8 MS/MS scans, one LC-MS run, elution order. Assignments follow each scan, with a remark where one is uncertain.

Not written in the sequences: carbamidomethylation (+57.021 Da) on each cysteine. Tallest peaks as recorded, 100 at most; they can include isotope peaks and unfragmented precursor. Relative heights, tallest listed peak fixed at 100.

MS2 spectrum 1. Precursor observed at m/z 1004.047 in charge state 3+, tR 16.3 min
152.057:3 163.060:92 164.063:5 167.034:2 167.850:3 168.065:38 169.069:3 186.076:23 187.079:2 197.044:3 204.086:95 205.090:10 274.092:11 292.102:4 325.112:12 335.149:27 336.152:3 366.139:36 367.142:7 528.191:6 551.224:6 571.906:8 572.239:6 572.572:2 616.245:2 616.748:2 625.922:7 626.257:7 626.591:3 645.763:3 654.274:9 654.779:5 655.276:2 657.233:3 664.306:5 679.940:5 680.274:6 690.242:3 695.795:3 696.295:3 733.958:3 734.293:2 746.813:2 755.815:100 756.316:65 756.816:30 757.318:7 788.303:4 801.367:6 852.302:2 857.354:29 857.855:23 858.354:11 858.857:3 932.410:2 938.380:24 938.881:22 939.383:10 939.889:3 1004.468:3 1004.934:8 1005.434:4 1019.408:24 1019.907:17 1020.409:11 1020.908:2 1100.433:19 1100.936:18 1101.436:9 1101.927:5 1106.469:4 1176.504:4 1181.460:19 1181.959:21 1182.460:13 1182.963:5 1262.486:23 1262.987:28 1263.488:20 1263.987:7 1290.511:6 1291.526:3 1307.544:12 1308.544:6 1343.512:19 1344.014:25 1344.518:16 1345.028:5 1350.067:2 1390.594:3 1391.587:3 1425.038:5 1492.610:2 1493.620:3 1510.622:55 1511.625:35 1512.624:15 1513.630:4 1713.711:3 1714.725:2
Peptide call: SNSSMHITDCR, glycosylated (about 1703 Da of glycan, composition uncertain) [probable, 90%]
Matched peaks: {"755.815": "Y1²⁺", "204.086": "ox HexNAc", "756.316": "Y1²⁺ isotope", "1510.622": "Y1", "168.065": "ox HexNAc-2H2O", "366.139": "ox HexHexNAc", "1511.625": "Y1 isotope", "756.816": "Y1²⁺ 2nd isotope", "857.354": "Y2²⁺", "335.149": "y2", "938.380": "Y3²⁺", "1019.408": "Y4²⁺", "857.855": "Y2²⁺ isotope", "186.076": "ox HexNAc-H2O", "938.881": "Y3²⁺ isotope", "1100.433": "Y5²⁺", "1100.936": "Y5²⁺ isotope", "1019.907": "Y4²⁺ isotope", "1512.624": "Y1 2nd isotope", "1307.544": "Y0", "1020.409": "Y4²⁺ 2nd isotope", "858.354": "Y2²⁺ 2nd isotope", "205.090": "ox HexNAc isotope", "939.383": "Y3²⁺ 2nd isotope", "1101.436": "Y5²⁺ 2nd isotope", "654.274": "Y0²⁺", "571.906": "Y2³⁺", "625.922": "Y3³⁺", "757.318": "Y1²⁺ 3rd isotope", "367.142": "ox HexHexNAc isotope", "626.257": "Y3³⁺ isotope", "801.367": "y6", "572.239": "Y2³⁺ isotope", "528.191": "ox Hex2HexNAc", "551.224": "y4", "1308.544": "Y0 isotope", "680.274": "Y4³⁺ isotope", "679.940": "Y4³⁺", "664.306": "y5", "654.779": "Y0²⁺ isotope", "1513.630": "Y1 3rd isotope", "1106.469": "y9", "858.857": "Y2²⁺ 3rd isotope", "733.958": "Y5³⁺", "336.152": "y2 isotope", "626.591": "Y3³⁺ 2nd isotope", "1713.711": "Y2", "939.889": "Y3²⁺ 3rd isotope", "169.069": "ox HexNAc-2H2O isotope", "734.293": "Y5³⁺ isotope", "187.079": "ox HexNAc-H2O isotope", "1020.908": "Y4²⁺ 3rd isotope", "655.276": "Y0²⁺ 2nd isotope", "1714.725": "Y2 isotope", "932.410": "y7", "572.572": "Y2³⁺ 2nd isotope"}

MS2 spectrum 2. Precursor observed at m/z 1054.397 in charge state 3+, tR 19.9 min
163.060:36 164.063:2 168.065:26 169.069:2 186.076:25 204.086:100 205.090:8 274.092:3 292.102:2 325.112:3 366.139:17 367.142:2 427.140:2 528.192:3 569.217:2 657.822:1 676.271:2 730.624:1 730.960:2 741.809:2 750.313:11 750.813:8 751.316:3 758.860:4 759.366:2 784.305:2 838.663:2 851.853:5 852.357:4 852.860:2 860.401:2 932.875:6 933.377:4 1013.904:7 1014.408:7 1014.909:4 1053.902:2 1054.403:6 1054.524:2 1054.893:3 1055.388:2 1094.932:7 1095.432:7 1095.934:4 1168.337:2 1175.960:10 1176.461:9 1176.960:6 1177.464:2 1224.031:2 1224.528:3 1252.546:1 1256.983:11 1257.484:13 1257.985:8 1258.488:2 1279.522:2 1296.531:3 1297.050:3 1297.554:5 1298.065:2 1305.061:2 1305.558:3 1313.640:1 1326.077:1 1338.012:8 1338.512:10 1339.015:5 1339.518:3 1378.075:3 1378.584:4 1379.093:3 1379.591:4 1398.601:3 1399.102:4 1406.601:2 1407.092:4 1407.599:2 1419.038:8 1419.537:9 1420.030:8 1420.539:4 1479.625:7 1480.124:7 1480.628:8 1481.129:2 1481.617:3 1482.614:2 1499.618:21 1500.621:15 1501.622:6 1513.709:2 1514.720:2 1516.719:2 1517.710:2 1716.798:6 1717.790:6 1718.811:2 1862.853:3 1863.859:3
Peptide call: ECHFFNGTER with an N-glycan of about 1865 Da, composition not settled [probable, 90%]
Matched peaks: {"204.086": "ox HexNAc", "168.065": "ox HexNAc-2H2O", "186.076": "ox HexNAc-H2O", "1499.618": "Y1", "366.139": "ox HexHexNAc", "1500.621": "Y1 isotope", "750.313": "Y1²⁺", "750.813": "Y1²⁺ isotope", "205.090": "ox HexNAc isotope", "1094.932": "Y5²⁺", "1014.408": "Y4²⁺ isotope", "1013.904": "Y4²⁺", "1095.432": "Y5²⁺ isotope", "1501.622": "Y1 2nd isotope", "1054.403": "parent³⁺", "932.875": "Y3²⁺", "851.853": "Y2²⁺", "852.357": "Y2²⁺ isotope", "1095.934": "Y5²⁺ 2nd isotope", "933.377": "Y3²⁺ isotope", "1014.909": "Y4²⁺ 2nd isotope", "751.316": "Y1²⁺ 2nd isotope", "528.192": "ox Hex2HexNAc", "1296.531": "Y0", "367.142": "ox HexHexNAc isotope", "852.860": "Y2²⁺ 2nd isotope", "169.069": "ox HexNAc-2H2O isotope", "427.140": "b3", "676.271": "Y4³⁺"}

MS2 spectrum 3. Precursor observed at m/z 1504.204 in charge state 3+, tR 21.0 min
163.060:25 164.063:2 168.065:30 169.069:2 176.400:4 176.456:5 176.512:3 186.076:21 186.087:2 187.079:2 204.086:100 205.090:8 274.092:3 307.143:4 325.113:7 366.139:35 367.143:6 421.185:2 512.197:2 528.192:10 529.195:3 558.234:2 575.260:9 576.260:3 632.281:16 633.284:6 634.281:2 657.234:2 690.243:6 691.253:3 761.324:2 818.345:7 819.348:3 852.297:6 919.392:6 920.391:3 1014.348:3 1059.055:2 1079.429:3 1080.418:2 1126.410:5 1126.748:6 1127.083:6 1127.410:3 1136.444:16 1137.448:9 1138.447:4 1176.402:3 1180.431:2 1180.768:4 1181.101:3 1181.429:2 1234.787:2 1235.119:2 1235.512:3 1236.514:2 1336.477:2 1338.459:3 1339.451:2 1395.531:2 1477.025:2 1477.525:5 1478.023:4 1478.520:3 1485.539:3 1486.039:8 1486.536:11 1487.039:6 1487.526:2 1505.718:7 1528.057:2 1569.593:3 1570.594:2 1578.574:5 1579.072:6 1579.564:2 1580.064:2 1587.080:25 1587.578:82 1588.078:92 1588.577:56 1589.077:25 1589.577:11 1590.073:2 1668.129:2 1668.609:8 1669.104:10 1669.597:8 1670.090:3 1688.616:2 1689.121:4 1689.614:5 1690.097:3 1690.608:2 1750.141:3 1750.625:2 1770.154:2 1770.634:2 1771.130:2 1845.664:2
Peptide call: NANGSYTCEECDSSCVGCTGEGPGNCK plus an N-glycan near 1541 Da; its composition is open [probable, 90%]
Matched peaks: {"204.086": "ox HexNAc", "1588.078": "Y1²⁺ 2nd isotope", "1587.578": "Y1²⁺ isotope", "1588.577": "Y1²⁺ 3rd isotope", "366.139": "ox HexHexNAc", "168.065": "ox HexNAc-2H2O", "1587.080": "Y1²⁺", "186.076": "ox HexNAc-H2O", "632.281": "y6", "1136.444": "y11", "1486.536": "Y0²⁺ 2nd isotope", "528.192": "ox Hex2HexNAc", "1137.448": "y11 isotope", "575.260": "y5", "205.090": "ox HexNAc isotope", "1486.039": "Y0²⁺ isotope", "818.345": "y8", "633.284": "y6 isotope", "1487.039": "Y0²⁺ 3rd isotope", "367.143": "ox HexHexNAc isotope", "919.392": "y9", "1689.614": "Y2²⁺ 2nd isotope", "1126.410": "b10", "307.143": "y2", "1138.447": "y11 2nd isotope", "1689.121": "Y2²⁺ isotope", "819.348": "y8 isotope", "920.391": "y9 isotope", "1235.512": "y12", "1569.593": "y15", "529.195": "ox Hex2HexNAc isotope", "1485.539": "Y0²⁺", "576.260": "y5 isotope", "1079.429": "y10", "1127.410": "b10 isotope", "1570.594": "y15 isotope", "169.069": "ox HexNAc-2H2O isotope", "1395.531": "y13", "1236.514": "y12 isotope", "187.079": "ox HexNAc-H2O isotope", "1688.616": "Y2²⁺", "761.324": "y7", "558.234": "y5-NH3", "186.087": "b2", "634.281": "y6 2nd isotope", "421.185": "y3"}

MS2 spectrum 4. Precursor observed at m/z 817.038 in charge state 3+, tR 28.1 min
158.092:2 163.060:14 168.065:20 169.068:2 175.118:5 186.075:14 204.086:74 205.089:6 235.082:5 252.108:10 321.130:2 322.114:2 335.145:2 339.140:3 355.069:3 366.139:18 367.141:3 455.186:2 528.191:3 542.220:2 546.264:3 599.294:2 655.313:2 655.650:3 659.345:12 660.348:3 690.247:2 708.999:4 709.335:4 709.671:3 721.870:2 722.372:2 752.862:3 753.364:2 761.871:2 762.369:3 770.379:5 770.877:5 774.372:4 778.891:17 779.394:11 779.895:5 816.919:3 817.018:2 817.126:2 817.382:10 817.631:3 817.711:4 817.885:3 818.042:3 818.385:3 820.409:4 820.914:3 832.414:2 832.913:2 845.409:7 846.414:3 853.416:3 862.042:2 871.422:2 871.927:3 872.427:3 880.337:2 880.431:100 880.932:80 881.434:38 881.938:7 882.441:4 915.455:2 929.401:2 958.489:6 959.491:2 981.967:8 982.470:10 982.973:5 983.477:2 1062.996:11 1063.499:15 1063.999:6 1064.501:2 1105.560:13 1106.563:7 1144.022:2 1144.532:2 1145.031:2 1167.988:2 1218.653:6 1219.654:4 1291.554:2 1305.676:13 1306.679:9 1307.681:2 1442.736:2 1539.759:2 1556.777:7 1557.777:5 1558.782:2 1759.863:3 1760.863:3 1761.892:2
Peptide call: N[Glycan:HexNAc2Hex3]HSIFLADINQER [probable, 90%]
Matched peaks: {"880.431": "b8-H2O", "204.086": "ox HexNAc", "881.434": "b8-H2O isotope", "168.065": "ox HexNAc-2H2O", "366.139": "ox HexHexNAc", "778.891": "Y0²⁺", "1063.499": "Y3²⁺ isotope", "186.075": "ox HexNAc-H2O", "1305.676": "y11", "1105.560": "y9", "659.345": "y5", "1062.996": "Y3²⁺", "779.394": "Y0²⁺ isotope", "982.470": "Y2²⁺ isotope", "252.108": "b2", "1306.679": "y11 isotope", "981.967": "Y2²⁺", "1106.563": "y9 isotope", "1556.777": "Y0", "845.409": "y7", "958.489": "y8", "1218.653": "y10", "1063.999": "Y3²⁺ 2nd isotope", "205.089": "ox HexNAc isotope", "1557.777": "Y0 isotope", "235.082": "b2-NH3", "175.118": "y1", "982.973": "Y2²⁺ 2nd isotope", "779.895": "Y0²⁺ 2nd isotope", "709.335": "Y3³⁺ isotope", "708.999": "Y3³⁺", "774.372": "y6", "882.441": "b8-H2O 2nd isotope", "1219.654": "y10 isotope", "528.191": "ox Hex2HexNAc", "846.414": "y7 isotope", "546.264": "y4", "1760.863": "Y1 isotope", "1759.863": "Y1", "367.141": "ox HexHexNAc isotope", "339.140": "b3", "660.348": "y5 isotope", "709.671": "Y3³⁺ 2nd isotope", "1145.031": "Y4²⁺ 2nd isotope", "1064.501": "Y3²⁺ 3rd isotope", "1144.532": "Y4²⁺ isotope", "1307.681": "y11 2nd isotope", "1144.022": "Y4²⁺", "721.870": "y12²⁺", "722.372": "y12²⁺ isotope", "169.068": "ox HexNAc-2H2O isotope", "322.114": "b3-NH3", "959.491": "y8 isotope", "983.477": "Y2²⁺ 3rd isotope", "1442.736": "y12", "1558.782": "Y0 2nd isotope", "158.092": "y1-NH3", "321.130": "b3-H2O", "599.294": "b5"}

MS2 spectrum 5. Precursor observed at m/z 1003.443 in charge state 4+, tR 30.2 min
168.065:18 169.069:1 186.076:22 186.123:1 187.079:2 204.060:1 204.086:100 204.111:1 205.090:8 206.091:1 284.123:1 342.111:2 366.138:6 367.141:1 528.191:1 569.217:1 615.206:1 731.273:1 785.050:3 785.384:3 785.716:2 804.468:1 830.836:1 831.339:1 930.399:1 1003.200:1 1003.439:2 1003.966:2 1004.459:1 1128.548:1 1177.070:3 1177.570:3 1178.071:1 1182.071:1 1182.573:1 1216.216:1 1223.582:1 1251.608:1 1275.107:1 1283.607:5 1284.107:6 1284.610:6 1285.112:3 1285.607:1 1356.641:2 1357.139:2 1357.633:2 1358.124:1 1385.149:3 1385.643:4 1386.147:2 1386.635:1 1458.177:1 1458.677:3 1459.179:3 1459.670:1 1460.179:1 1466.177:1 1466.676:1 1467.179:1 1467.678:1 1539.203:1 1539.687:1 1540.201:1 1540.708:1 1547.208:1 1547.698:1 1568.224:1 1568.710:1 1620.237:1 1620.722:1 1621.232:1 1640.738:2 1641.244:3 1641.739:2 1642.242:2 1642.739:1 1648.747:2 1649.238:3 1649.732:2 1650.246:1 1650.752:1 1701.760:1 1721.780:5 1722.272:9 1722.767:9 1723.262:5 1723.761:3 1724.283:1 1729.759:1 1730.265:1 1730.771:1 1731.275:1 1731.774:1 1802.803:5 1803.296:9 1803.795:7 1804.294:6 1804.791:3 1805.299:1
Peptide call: unknown

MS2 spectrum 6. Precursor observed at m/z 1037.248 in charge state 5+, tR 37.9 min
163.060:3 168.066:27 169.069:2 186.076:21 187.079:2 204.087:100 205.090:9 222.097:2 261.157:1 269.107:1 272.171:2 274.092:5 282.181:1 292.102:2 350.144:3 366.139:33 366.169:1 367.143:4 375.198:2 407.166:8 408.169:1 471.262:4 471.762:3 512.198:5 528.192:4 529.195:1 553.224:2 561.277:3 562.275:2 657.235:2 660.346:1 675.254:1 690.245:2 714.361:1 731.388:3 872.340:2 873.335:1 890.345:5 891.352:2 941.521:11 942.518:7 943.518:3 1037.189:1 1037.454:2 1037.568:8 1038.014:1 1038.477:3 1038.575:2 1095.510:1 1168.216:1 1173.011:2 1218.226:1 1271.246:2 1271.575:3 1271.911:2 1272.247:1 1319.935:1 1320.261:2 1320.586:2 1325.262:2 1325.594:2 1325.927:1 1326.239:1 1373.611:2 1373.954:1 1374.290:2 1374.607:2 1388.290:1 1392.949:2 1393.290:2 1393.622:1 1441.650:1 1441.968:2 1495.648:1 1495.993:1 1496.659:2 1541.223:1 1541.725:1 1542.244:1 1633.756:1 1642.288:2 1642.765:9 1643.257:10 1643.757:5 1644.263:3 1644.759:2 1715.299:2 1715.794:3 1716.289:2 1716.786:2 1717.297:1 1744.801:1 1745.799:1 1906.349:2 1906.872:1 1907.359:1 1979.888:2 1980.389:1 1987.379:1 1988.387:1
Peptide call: not identified

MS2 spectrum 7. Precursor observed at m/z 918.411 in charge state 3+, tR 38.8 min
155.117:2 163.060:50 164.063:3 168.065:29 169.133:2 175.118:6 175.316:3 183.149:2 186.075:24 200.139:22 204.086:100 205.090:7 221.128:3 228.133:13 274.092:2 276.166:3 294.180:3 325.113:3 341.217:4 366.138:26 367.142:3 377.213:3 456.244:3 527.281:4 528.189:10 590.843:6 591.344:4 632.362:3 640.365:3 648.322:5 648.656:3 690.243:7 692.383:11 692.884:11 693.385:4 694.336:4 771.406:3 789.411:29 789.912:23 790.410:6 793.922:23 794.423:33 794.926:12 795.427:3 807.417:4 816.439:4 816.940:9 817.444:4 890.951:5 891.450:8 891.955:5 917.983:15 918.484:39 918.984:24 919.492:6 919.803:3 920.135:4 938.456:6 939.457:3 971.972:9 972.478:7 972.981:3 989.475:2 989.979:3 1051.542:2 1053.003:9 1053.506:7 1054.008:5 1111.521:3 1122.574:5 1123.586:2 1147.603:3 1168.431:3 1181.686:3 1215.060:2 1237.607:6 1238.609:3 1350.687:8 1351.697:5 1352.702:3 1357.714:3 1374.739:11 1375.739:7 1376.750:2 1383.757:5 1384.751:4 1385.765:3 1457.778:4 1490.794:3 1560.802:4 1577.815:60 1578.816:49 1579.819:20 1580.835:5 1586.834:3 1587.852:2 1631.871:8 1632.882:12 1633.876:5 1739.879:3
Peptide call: NILDALMLN[Glycan:HexNAc2Hex6]TTR [probable, 90%]
Matched peaks: {"204.086": "ox HexNAc", "1577.815": "Y1", "1578.816": "Y1 isotope", "168.065": "ox HexNAc-2H2O", "789.411": "Y1²⁺", "366.138": "ox HexHexNAc", "186.075": "ox HexNAc-H2O", "789.912": "Y1²⁺ isotope", "200.139": "a2", "1579.819": "Y1 2nd isotope", "228.133": "b2", "1374.739": "Y0", "528.189": "ox Hex2HexNAc", "971.972": "Y3²⁺", "1053.003": "Y4²⁺", "891.450": "Y2²⁺ isotope", "972.478": "Y3²⁺ isotope", "1053.506": "Y4²⁺ isotope", "1375.739": "Y0 isotope", "205.090": "ox HexNAc isotope", "175.118": "y1", "790.410": "Y1²⁺ 2nd isotope", "648.322": "Y3³⁺", "890.951": "Y2²⁺", "1054.008": "Y4²⁺ 2nd isotope", "1580.835": "Y1 3rd isotope", "891.955": "Y2²⁺ 2nd isotope", "527.281": "b5", "341.217": "b3", "640.365": "b6", "771.406": "b7", "972.981": "Y3²⁺ 2nd isotope", "648.656": "Y3³⁺ isotope", "1147.603": "y10", "276.166": "y2", "367.142": "ox HexHexNAc isotope", "377.213": "y3", "456.244": "b4", "1376.750": "Y0 2nd isotope"}

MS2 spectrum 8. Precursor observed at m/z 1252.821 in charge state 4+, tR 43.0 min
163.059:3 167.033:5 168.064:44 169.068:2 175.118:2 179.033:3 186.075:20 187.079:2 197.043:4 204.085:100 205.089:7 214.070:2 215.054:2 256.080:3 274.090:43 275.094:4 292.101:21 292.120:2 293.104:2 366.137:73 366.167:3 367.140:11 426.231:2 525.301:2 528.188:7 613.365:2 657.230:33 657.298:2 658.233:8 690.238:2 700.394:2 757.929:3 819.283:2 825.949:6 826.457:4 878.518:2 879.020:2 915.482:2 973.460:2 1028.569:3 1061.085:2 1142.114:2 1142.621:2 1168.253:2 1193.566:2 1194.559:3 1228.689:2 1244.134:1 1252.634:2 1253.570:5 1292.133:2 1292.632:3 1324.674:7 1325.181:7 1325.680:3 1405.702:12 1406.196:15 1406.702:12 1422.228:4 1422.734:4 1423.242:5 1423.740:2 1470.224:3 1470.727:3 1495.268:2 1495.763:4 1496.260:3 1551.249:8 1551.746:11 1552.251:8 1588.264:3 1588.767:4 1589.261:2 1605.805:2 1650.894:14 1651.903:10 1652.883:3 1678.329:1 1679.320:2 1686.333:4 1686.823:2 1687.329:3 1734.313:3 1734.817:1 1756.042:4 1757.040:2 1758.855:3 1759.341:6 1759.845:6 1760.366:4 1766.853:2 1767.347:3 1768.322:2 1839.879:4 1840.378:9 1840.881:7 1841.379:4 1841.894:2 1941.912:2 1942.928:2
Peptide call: SNYTPITNVPPEVTVLTNSPVELR plus an N-glycan near 2368 Da; its composition is open [probable, 90%]
Matched peaks: {"204.085": "ox HexNAc", "366.137": "ox HexHexNAc", "168.064": "ox HexNAc-2H2O", "274.090": "ox NeuAc-H2O", "657.230": "ox HexHexNAcNeuAc", "292.101": "ox NeuAc", "186.075": "ox HexNAc-H2O", "1650.894": "y15", "367.140": "ox HexHexNAc isotope", "1651.903": "y15 isotope", "658.233": "ox HexHexNAcNeuAc isotope", "205.089": "ox HexNAc isotope", "528.188": "ox Hex2HexNAc", "825.949": "y15²⁺", "1423.242": "Y1²⁺ 2nd isotope", "275.094": "ox NeuAc-H2O isotope", "1422.734": "Y1²⁺ isotope", "1495.763": "Y1+Fuc²⁺ isotope", "1422.228": "Y1²⁺", "826.457": "y15²⁺ isotope", "1496.260": "Y1+Fuc²⁺ 2nd isotope", "1767.347": "Y5²⁺ isotope", "1028.569": "y9", "613.365": "y5", "1495.268": "Y1+Fuc²⁺", "169.068": "ox HexNAc-2H2O isotope", "1423.740": "Y1²⁺ 3rd isotope", "293.104": "ox NeuAc isotope", "973.460": "b9-NH3", "187.079": "ox HexNAc-H2O isotope", "915.482": "y8", "700.394": "y6", "1766.853": "Y5²⁺", "1228.689": "y11", "525.301": "internal-PITNV", "175.118": "y1", "426.231": "internal-PITN"}

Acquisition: Protein cleavage by trypsin. Dissociation method: HCD.